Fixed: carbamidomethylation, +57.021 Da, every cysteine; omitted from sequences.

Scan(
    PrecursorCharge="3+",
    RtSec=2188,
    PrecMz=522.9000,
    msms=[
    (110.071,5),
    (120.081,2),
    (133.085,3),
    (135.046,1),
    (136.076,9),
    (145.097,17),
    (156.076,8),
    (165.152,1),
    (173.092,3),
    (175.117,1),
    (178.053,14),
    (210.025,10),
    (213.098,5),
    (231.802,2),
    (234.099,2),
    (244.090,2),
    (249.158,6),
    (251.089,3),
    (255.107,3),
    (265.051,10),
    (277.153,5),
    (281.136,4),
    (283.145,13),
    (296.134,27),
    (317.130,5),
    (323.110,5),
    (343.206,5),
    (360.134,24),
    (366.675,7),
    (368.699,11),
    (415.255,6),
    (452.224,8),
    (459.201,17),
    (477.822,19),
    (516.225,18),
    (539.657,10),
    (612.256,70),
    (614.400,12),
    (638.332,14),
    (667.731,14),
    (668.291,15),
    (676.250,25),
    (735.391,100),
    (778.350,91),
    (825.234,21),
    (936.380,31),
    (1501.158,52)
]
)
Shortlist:
#1 TAGTHYFICGVM(ox)GH [high]
PTMs: oxidation on M12 | Molecular formula: C68H99N19O20S2 | Theoretical neutral mass: 1565.6755 Da | Precursor mass error: +1.7 ppm | Share of listed intensity explained: 45% | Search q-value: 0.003 | Residues the ladder does not order: T1-A2, G3-F7
Identified fragments: y1 at 156.08, y2 at 213.10, y3 at 360.13, y4 at 459.20, y5 at 516.23, y6 at 676.25, b2 at 173.09, b7 at 778.35, y3-CH4SO at 296.13, y5-CH4SO at 452.22, y6-CH4SO at 612.26, a2 at 145.10, internal CGV at 317.13, imm. H at 110.07, imm. F at 120.08, imm. Y at 136.08

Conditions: For digestion, trypsin was used. The instrument in this experiment was Q Exactive.